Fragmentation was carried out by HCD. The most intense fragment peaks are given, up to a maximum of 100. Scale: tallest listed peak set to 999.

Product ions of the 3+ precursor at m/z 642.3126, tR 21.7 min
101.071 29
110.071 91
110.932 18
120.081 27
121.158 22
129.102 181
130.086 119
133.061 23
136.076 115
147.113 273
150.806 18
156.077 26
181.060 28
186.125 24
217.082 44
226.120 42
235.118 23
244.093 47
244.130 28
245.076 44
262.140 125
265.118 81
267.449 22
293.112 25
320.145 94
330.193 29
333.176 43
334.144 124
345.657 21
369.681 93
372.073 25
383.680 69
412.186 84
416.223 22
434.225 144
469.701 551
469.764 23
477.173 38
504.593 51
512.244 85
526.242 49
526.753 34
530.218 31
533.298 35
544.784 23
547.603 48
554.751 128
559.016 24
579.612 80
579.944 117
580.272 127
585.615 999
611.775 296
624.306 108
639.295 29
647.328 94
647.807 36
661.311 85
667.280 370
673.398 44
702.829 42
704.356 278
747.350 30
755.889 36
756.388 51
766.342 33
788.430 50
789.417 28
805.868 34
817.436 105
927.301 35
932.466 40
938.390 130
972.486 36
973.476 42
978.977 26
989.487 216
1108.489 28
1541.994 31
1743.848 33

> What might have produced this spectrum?
- (ac)-KDEERHVGDLGNVTADK, 90%

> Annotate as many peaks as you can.
110.071 [imm. H]; 129.102 [y1-H2O]; 130.086 [y1-NH3]; 147.113 [y1]; 244.130 [y2-H2O]; 262.140 [y2]; 333.176 [y3]; 434.225 [y4]; 530.218 [int. DEER]; 533.298 [y5]; 544.784 [y11++]; 554.751 [b9++]; 585.615 [y16+++]; 647.328 [y6]; 704.356 [y7]; 755.889 [y14++]; 756.388 [y14++ isotope]; 817.436 [y8]; 932.466 [y9]; 989.487 [y10]; 1108.489 [b9]